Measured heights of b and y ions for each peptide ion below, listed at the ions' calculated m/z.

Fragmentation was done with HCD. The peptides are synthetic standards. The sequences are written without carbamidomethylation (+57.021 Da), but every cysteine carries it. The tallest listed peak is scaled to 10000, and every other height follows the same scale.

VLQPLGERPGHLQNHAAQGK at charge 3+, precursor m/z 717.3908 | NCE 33
```
147.113 (660) "y1"
204.134 (648) "y2"
213.160 (1862) "b2"
332.193 (671) "y3"
341.218 (849) "b3"
403.230 (1371) "y4"
474.267 (837) "y5"
611.326 (591) "y6"
707.377 (448) "y13^2"
800.409 (1058) "y15^2"
853.427 (376) "y8"
856.951 (1342) "y16^2"
905.477 (10000) "y17^2"
969.506 (550) "y18^2"
1257.645 (378) "y12"
```

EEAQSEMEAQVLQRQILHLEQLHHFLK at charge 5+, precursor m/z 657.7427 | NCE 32
```
147.113 (6123) "y1"
204.136 (390) "y3^2"
259.092 (7173) "b2"
260.197 (3804) "y2"
272.666 (743) "y4^2"
330.130 (1335) "b3"
407.265 (4641) "y3"
434.575 (665) "y10^3"
458.188 (1028) "b4"
461.767 (487) "y7^2"
544.324 (4128) "y4"
545.220 (1164) "b5"
582.830 (2416) "y9^2"
604.685 (717) "y14^3"
647.371 (2483) "y15^3"
651.359 (4414) "y10^2"
674.263 (864) "b6"
681.383 (3286) "y5"
685.065 (3652) "y16^3"
707.901 (1738) "y11^2"
718.088 (4924) "y17^3"
760.774 (3806) "y18^3"
784.453 (10000) "y19^3"
794.467 (1180) "y6"
827.468 (8286) "y20^3"
828.473 (5776) "y13^2"
871.148 (6411) "y21^3"
914.162 (867) "y22^3"
943.173 (1914) "y23^3"
1051.568 (1969) "y8"
1164.652 (1757) "y9"
1301.711 (712) "y10"
```

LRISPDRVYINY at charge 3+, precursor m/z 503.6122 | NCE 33
```
182.081 (2108) "y1"
235.658 (60) "b4^2"
270.192 (333) "b2"
296.124 (235) "y2"
383.277 (113) "b3"
419.748 (2174) "b7^2"
469.283 (2510) "b8^2"
470.309 (327) "b4"
550.814 (10000) "b9^2"
607.356 (2759) "b10^2"
664.378 (6187) "b11^2"
682.388 (520) "b6"
1100.621 (63) "b9"
```

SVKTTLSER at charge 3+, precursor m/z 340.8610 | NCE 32
```
175.119 (4714) "y1"
187.108 (581) "b2"
196.100 (135) "y3^2"
259.153 (48) "b5^2"
304.162 (1438) "y2"
315.203 (213) "b3"
391.194 (10000) "y3"
416.250 (411) "b4"
417.738 (67) "y7^2"
504.278 (1390) "y4"
517.298 (853) "b5"
605.325 (891) "y5"
706.373 (1200) "y6"
```

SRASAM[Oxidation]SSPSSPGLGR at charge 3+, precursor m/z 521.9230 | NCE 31
```
175.119 (169) "y1"
232.140 (137) "y2"
237.127 (84) "b5^2"
244.140 (96) "b2"
250.153 (963) "y5^2"
293.669 (193) "y6^2"
310.645 (1471) "b6^2"
315.178 (34) "b3"
345.224 (110) "y3"
354.161 (443) "b7^2"
385.711 (2247) "y8^2"
397.677 (201) "b8^2"
402.246 (402) "y4"
429.227 (131) "y9^2"
446.203 (33) "b9^2"
473.247 (2174) "b5"
499.299 (2998) "y5"
586.331 (1450) "y6"
620.282 (2094) "b6"
625.296 (133) "y13^2"
673.363 (1969) "y7"
707.314 (947) "b7"
770.416 (10000) "y8"
794.346 (2091) "b8"
857.448 (253) "y9"
944.480 (372) "y10"
978.431 (35) "b10"
1065.463 (127) "b11"
```

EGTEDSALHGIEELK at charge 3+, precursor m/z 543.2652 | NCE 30
```
147.113 (1846) "y1"
187.071 (591) "b2"
260.197 (3311) "y2"
288.119 (89) "b3"
389.239 (384) "y3"
413.227 (2847) "y7^2"
469.769 (1047) "y8^2"
505.287 (1238) "y9^2"
518.282 (681) "y4"
548.803 (5518) "y10^2"
606.317 (10000) "y11^2"
631.366 (388) "y5"
670.838 (3816) "y12^2"
688.388 (3704) "y6"
721.362 (1177) "y13^2"
749.873 (1002) "y14^2"
825.446 (2566) "y7"
938.531 (587) "y8"
1009.568 (108) "y9"
```